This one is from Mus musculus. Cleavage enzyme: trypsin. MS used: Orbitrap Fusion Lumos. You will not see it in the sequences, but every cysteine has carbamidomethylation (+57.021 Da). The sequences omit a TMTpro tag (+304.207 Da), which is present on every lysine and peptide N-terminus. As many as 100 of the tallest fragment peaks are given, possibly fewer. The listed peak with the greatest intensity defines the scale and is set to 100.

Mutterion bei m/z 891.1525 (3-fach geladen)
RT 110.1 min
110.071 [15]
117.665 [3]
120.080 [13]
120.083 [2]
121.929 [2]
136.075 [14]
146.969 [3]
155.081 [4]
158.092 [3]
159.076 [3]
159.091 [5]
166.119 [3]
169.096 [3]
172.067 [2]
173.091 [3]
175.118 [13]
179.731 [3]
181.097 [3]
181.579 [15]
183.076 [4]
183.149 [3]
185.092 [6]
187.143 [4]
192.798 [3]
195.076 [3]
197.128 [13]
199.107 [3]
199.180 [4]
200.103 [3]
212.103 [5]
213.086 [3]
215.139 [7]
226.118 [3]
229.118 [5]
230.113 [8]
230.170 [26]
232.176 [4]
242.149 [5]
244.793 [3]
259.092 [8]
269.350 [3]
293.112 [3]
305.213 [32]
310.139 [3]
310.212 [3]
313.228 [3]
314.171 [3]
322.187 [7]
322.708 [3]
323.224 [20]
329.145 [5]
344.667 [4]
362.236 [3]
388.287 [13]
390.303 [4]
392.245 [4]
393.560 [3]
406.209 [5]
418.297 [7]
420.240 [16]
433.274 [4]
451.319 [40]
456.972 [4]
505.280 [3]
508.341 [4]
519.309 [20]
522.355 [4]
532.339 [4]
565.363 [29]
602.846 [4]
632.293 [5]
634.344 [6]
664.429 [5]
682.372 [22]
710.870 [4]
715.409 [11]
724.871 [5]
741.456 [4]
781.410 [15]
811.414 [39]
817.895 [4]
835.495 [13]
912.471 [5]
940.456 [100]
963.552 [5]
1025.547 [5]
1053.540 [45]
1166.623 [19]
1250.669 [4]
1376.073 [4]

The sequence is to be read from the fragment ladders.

Given a precursor m/z of 891.1525 and a charge of 3+, the neutral mass equals 2670.436 Da.

Start at 19.018 (water plus a proton) and follow the y series from the C-terminus:
y1 451.319: +432.301 = K(+304.21)
y2 565.363: +114.044 = N
y3 664.429: +99.066 = V
y5 835.495: +171.066 = maybe G + N; order not shown
y6 963.552: +128.057 = Q
Spacing between the final y ion and MH+: 1707.89 = an unassigned stretch

Here is the b series, read from the N-terminus and starting from a proton (1.007):
b1 420.240: +419.233 = D with the terminal +304.21
b2 519.309: +99.069 = V
b3 682.372: +163.063 = Y
b4 811.414: +129.042 = E
b5 940.456: +129.042 = E
b6 1053.540: +113.084 = L/I
b7 1166.623: +113.083 = L/I

Joining the ladders at b 1166.623 and y 963.552: 542.28 = an unassigned stretch

So far the sequence reads DVYEELL[gap 542.28]Q[gap 171.066]VNK, with masses in place of the unread parts. Each L may be isoleucine.

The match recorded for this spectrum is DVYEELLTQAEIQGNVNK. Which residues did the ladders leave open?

TQAEI accounts for the 542.28 gap (calc. 542.270).
GN accounts for the 171.066 gap (calc. 171.064).
The peptide's calculated mass is 2670.436 Da.

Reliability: 0.99
Interpreted peaks:
451.319 y1
565.363 y2
664.429 y3
835.495 y5
963.552 y6
420.240 b1
519.309 b2
682.372 b3
811.414 b4
940.456 b5
1053.540 b6
1166.623 b7
392.245 a1
1025.547 a6
187.143 internal LT-CO
197.128 internal LT-H2O
200.103 internal QA
212.103 internal TQ-H2O
215.139 internal LT
230.113 internal TQ
242.149 internal IQ
259.092 internal EE
293.112 internal YE
314.171 internal AEI
329.145 internal QAE
136.075 imm. Y
305.213 intact tag